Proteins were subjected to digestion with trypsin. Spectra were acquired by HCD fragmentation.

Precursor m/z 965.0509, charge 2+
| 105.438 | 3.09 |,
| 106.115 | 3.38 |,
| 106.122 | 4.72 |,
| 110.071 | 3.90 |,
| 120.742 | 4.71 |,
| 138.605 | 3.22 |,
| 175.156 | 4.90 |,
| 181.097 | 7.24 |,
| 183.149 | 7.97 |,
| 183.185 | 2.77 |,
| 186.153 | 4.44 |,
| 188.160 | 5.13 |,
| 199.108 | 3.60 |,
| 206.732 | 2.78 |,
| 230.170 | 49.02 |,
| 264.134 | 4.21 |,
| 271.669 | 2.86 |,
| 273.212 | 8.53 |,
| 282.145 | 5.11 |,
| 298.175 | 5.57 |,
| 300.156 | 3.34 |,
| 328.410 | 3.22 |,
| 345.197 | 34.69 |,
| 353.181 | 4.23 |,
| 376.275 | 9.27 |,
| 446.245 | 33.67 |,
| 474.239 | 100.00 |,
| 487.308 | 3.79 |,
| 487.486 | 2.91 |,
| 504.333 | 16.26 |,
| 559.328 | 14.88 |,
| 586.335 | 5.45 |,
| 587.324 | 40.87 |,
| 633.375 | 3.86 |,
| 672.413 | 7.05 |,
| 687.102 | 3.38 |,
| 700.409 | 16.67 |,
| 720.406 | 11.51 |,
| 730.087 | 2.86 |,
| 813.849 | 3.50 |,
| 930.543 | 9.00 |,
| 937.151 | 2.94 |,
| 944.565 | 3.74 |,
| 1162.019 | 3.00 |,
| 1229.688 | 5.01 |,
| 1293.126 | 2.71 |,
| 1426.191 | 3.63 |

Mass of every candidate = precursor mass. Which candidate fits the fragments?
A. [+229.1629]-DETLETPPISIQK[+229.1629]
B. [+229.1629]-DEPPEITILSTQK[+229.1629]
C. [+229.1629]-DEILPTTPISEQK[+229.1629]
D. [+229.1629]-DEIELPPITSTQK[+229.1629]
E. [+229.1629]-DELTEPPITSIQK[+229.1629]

The peptide is [+229.1629]-DEILPTTPISEQK[+229.1629] (C).

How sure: near certain
Ion assignments:
b2	474.24
cleaved tag	230.17
b3	587.32
b1	345.20
a2	446.25
b4	700.41
y2	504.33
a3	559.33
y4	720.41
y1	376.28
y6	930.54
PT-H2O internal	181.10
a4	672.41
PIS internal	298.18
PTT-H2O internal	282.15
y9	1229.69
y3	633.38
y2-NH3	487.31
PT internal	199.11
PTT internal	300.16